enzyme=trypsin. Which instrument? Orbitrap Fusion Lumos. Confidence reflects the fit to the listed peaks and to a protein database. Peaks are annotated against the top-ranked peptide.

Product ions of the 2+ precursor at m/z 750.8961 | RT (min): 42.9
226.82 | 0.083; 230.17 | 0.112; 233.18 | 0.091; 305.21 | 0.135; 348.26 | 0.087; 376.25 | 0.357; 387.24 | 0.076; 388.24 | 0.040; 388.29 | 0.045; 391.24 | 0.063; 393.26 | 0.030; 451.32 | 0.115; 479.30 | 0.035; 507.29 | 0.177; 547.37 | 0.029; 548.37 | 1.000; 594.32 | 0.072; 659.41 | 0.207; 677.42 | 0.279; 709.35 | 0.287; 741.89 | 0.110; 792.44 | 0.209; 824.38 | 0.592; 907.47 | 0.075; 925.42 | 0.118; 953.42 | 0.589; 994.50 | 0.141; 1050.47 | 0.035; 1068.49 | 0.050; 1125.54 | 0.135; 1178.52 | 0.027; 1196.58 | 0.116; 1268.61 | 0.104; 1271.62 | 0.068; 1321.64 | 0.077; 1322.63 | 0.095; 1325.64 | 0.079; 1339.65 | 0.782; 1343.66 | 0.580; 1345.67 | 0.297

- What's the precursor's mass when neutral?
  Multiplying (m/z − 1.00728) by 2 gives a neutral mass of 1499.778 Da.

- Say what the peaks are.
  305.21: whole tag
348.26: a1+
376.25: b1+
451.32: y1+
479.30: a2+
507.29: b2+
548.37: y2+
594.32: b3+
659.41: y3-H2O+
677.42: y3+
709.35: b4+
741.89: prec-H2O++
792.44: y4+
824.38: b5+
907.47: y5+
925.42: a6+
953.42: b6+
994.50: y6+
1050.47: b7+
1125.54: y7+

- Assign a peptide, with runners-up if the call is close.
  #1 [TMTpro]-AMSDDEPK[TMTpro], probability 99%

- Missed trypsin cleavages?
  Missed sites: 0.

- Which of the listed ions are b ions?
  b1, b2, b3, b4, b5, b6 and b7.

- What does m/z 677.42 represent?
  The peak at m/z 677.42 is assigned to y3+, which represents the last 3 residues (EPK), charge 1+.

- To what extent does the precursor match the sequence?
  Computed m/z 750.8966, giving -0.7 ppm error.